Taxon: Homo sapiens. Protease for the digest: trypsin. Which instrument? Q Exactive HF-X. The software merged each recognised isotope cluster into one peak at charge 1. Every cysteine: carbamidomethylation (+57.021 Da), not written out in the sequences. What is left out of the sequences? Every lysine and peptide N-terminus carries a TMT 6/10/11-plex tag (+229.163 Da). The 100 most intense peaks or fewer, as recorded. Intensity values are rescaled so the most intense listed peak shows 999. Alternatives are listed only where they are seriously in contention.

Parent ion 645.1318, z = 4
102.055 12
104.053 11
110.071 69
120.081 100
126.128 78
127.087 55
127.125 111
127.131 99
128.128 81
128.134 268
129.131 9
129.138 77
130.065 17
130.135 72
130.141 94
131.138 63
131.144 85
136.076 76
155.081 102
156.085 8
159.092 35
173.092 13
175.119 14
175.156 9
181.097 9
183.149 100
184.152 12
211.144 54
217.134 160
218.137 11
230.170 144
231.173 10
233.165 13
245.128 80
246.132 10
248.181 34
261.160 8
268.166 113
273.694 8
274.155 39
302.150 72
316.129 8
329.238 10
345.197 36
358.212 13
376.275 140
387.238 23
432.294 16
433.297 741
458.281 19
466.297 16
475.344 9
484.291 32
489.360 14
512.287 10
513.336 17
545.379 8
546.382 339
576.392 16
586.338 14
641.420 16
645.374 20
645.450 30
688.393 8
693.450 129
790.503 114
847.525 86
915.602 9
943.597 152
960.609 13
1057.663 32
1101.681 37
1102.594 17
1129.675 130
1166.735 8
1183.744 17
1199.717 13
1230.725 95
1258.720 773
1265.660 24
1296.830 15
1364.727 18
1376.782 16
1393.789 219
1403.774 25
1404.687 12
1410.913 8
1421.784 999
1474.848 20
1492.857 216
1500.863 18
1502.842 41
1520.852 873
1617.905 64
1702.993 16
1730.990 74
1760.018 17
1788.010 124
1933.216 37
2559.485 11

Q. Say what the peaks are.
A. immonium E = 102.055, immonium F = 120.081, tag reporter = 126.128, internal-GP-CO = 127.087, tag reporter = 127.125, tag reporter = 127.131, tag reporter = 128.128, tag reporter = 128.134, tag reporter = 129.131, tag reporter = 129.138, tag reporter = 130.135, tag reporter = 130.141, tag reporter = 131.138, tag reporter = 131.144, immonium Y = 136.076, internal-GP = 155.081, internal-GP iso1 = 156.085, immonium W = 159.092, internal-PL-CO = 183.149, internal-PL-CO iso1 = 184.152, internal-PL = 211.144, internal-PF-CO = 217.134, internal-PF-CO iso1 = 218.137, cleaved tag = 230.170, cleaved tag iso1 = 231.173, internal-FL-CO = 233.165, internal-PF = 245.128, internal-PF iso1 = 246.132, internal-FL = 261.160, internal-PLG = 268.166, y3²⁺ = 273.694, internal-GPF = 302.150, internal-WE = 316.129, b1 = 345.197, internal-PFL = 358.212, y1 = 376.275, y5-NH3²⁺ = 387.238, y2 = 433.297, b2 = 458.281, internal-PLGPF = 512.287, y3 = 546.382, b3 = 586.338, y4 = 693.450, y5 = 790.503, y6 = 847.525, a4 = 915.602, b4 = 943.597, y7 = 960.609, y8 = 1057.663, a5 = 1101.681, b5 = 1129.675, a6 = 1230.725, b6 = 1258.720, a7 = 1393.789, b7-H2O = 1403.774, b7 = 1421.784, a8 = 1492.857, b8-H2O = 1502.842, b8 = 1520.852, b9 = 1617.905, a10 = 1702.993, b10 = 1730.990, a11 = 1760.018, b11 = 1788.010

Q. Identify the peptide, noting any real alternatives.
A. DIQKWEYVPLGPFLGK
How sure: 99%

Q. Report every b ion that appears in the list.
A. b1, b2, b3, b4, b5, b6, b7, b8, b9, b10 and b11.

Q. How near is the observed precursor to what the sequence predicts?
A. The calculated value is m/z 645.1317, and the resulting error is +0.2 ppm.

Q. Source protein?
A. Fumarylacetoacetase (FAH, P16930), residues 238 to 253.

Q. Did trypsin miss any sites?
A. missed=1; after K4.